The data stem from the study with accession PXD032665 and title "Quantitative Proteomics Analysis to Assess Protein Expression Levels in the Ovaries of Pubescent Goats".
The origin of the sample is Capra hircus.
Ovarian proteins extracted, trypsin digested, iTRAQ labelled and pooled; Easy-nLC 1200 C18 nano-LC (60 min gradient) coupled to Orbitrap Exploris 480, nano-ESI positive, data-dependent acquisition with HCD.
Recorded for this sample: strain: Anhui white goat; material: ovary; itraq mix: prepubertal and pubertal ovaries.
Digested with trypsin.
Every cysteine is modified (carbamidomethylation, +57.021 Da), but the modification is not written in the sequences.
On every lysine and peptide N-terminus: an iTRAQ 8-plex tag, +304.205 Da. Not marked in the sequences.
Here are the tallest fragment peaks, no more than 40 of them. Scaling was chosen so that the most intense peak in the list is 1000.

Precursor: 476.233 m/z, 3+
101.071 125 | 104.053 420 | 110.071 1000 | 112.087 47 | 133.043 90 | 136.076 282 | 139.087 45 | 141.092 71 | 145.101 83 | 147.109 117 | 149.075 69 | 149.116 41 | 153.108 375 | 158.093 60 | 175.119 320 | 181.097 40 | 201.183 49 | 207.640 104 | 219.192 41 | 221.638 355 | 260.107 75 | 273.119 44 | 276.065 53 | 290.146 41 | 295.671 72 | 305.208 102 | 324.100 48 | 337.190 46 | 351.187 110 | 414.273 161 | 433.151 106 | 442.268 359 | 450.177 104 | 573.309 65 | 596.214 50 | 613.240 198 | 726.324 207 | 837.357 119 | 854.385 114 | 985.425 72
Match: HMQLYCDR - near certain
PTMs: only the fixed ones; Calculated monoisotopic mass: 1425.6800 Da; Intensity explained: 79%; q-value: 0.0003; Neutral mass: 1425.677 Da; Order taken from the database: none
Fragment ions: 101.071 is imm Q, 104.053 is imm M, 110.071 is imm H, 112.087 is imm R-NH3, 133.043 is imm C(cam), 136.076 is imm Y, 158.093 is y1-NH3, 175.119 is y1, 221.638 is b1++, 260.107 is int(MQ), 273.119 is y2-NH3, 276.065 is int(CD), 290.146 is y2, 324.100 is int(YC), 351.187 is b3++, 414.273 is a1, 433.151 is y3-NH3, 442.268 is b1, 450.177 is y3, 573.309 is b2, 596.214 is y4-NH3, 613.240 is y4, 726.324 is y5, 837.357 is y6-NH3, 854.385 is y6, 985.425 is y7